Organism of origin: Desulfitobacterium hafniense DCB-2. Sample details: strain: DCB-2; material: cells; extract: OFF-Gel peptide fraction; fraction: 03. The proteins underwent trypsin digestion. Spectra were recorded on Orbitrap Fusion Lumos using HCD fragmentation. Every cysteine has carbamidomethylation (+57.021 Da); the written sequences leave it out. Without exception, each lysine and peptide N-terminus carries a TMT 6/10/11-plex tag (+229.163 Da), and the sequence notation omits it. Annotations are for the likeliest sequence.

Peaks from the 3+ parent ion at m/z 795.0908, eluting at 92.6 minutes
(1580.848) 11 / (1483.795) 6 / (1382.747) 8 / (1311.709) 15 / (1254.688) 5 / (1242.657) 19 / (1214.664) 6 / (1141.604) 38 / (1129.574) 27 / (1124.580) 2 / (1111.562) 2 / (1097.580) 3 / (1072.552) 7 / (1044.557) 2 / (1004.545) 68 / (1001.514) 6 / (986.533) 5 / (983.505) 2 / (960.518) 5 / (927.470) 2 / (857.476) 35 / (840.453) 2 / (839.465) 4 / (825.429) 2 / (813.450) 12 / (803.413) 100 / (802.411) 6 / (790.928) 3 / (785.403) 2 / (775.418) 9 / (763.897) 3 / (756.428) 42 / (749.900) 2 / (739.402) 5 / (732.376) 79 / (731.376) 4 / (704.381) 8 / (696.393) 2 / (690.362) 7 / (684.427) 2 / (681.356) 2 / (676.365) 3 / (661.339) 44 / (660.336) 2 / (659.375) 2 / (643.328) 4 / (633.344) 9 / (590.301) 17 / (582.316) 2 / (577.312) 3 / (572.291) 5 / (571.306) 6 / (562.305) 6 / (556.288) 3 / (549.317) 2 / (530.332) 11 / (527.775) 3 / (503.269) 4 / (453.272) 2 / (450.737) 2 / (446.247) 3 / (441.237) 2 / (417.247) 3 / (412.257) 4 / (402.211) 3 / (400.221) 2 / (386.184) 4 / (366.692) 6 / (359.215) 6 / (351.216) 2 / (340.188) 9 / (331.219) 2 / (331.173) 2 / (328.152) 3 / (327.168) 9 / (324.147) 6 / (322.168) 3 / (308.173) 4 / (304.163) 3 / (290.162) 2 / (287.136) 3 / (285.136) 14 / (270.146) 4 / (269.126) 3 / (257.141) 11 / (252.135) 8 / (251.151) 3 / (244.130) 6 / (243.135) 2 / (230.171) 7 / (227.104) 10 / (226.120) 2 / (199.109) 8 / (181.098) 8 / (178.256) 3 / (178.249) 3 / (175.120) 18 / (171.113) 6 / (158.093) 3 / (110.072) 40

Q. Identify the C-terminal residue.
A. Residue: arginine (R).

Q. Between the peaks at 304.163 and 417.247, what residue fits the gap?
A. That is a gap of 113.084, so it matches leucine or isoleucine (L/I) (residue mass 113.084).

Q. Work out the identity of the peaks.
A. y1 +R 175.120 | y2 +E 304.163 | y3 +L 417.247 | y4 +L 530.332 | y5 +E 659.375 | y6 +P 756.428 | y7 +T 857.476 | y8 +F 1004.545 | y9 +H 1141.604 | y9²⁺ 571.306 | y10 +L 1254.688 | y11 +G 1311.709 | y12 +A 1382.747 | y13 +T 1483.795 | y14 +P 1580.848 | y14²⁺ 790.928 | b1 +E 359.215 | b2 +S 446.247 | b3 +G 503.269 | b4 +S 590.301 | b5 +A 661.339 | b6 +A 732.376 | b7 +A 803.413 | b9 +PT 1001.514 | b10 +A 1072.552 | b11 +G 1129.574 | b12 +L 1242.657 | b13²⁺ +H 690.362 | b14²⁺ +F 763.897 | b17²⁺ +TPE 927.470 | y1-NH3 158.093 | y2-NH3 287.136 | y3-NH3 400.221 | y6-NH3 739.402 | y7-H2O 839.465 | y7-NH3 840.453 | y8-H2O 986.533 | y9-NH3 1124.580 | y9-H2O²⁺ 562.305 | b4-H2O 572.291 | b5-H2O 643.328 | b7-H2O 785.403 | b9-H2O 983.505 | b11-H2O 1111.562 | b13-H2O²⁺ 681.356 | a1 331.219 | a5 633.344 | a6 704.381 | a7 775.418 | a10 1044.557 | a12 1214.664 | int. GL 171.113 | int. PT-H2O 181.098 | int. PT 199.109 | int. PE 227.104 | int. EL 243.135 | int. LH 251.151 | int. APT-H2O 252.135 | int. HF-CO 257.141 | int. APT 270.146 | int. HF 285.136 | int. GLH 308.173 | int. PTAG 327.168 | int. TPE 328.152 | int. PEL 340.188 | int. HFT 386.184 | int. TPEL 441.237 | int. PELL 453.272 | int. PTAGLH 577.312 | int. PELLE 582.316 | immonium H 110.072 | intact tag 230.171

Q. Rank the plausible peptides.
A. ESGSAAAPTAGLHFTPELLER
Probability: 99%

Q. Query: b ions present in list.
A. b1, b2, b3, b4, b5, b6, b7, b9, b10, b11, b12, b13, b14 and b17.

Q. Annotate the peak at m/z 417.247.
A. The identity of the m/z 417.247 peak is y3: the last 3 residues (LER), charge 1+.

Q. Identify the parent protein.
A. S-adenosylmethionine:tRNA ribosyltransferase-isomerase (queA, B8FQV3), residues 171 to 191.